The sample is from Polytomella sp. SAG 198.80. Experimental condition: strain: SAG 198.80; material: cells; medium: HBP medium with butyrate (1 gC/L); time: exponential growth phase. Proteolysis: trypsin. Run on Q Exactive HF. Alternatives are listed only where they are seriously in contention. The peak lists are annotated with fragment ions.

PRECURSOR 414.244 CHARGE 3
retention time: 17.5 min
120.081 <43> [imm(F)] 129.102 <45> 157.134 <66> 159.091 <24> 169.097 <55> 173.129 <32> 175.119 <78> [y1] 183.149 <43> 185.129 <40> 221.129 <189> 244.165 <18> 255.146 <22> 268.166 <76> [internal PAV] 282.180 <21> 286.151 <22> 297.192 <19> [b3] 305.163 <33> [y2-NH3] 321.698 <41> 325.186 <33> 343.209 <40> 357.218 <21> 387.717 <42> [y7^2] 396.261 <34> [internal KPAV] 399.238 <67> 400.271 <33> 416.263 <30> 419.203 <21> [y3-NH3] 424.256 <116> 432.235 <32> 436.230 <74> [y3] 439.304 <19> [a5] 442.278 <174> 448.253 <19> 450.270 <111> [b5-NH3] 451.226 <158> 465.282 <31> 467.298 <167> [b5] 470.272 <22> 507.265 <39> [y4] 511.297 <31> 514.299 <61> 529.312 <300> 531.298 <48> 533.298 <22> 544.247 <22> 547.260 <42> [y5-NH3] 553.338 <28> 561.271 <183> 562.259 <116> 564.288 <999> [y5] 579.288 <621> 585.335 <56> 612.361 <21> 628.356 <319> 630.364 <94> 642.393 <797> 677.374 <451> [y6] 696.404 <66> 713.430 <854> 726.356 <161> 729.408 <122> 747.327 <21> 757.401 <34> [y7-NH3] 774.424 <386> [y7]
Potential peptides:
- AKPAVPLGANFR | 0.99
Mods: none; Formula: C57H93N17O14; Calculated monoisotopic mass: 1239.7088 Da; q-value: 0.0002; Protein: glucose-1-phosphate adenylyltransferase (PPAR00522_LOCUS19356, A0A7S0VIV1); Residues: 100-111; Residues whose order the peaks leave open: A1-P3, A4-V5, N10-F11
Apparently also in the isolation window: VTWVAPR (2+), giving 343.21 y3; 442.28 y4; 628.36 y5; 729.41 y6